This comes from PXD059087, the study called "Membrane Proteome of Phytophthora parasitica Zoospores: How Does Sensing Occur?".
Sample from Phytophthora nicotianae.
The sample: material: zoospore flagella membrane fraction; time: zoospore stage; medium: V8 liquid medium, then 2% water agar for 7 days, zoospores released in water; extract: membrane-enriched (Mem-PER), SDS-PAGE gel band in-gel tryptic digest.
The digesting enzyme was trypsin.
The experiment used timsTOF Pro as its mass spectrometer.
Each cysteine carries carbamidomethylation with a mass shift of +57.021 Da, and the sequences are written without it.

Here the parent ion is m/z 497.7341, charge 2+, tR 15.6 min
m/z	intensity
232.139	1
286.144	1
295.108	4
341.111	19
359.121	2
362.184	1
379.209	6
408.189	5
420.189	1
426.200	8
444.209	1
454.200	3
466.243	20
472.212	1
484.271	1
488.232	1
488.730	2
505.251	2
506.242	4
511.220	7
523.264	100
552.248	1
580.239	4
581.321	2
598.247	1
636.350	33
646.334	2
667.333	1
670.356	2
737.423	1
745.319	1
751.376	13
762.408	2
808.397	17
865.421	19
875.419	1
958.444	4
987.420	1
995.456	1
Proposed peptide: Q[Deamidated]GGDLGSFGR [0.99]
Theoretical neutral mass: 993.4516 Da; Error: +2.1 ppm; Share of listed intensity explained: 84%; Bonds covered: 8 of 9; Order not fixed by the main ion series: G9-R10
Ion assignments: 232.139 y2; 341.111 b4-H2O; 359.121 b4; 362.184 y3-NH3; 379.209 y3; 454.200 b5-H2O; 466.243 y4; 488.730 p-H2O^2+; 505.251 y5-H2O; 506.242 y5-NH3; 511.220 b6-H2O; 523.264 y5; 598.247 b7-H2O; 636.350 y6; 745.319 b8-H2O; 751.376 y7; 808.397 y8; 865.421 y9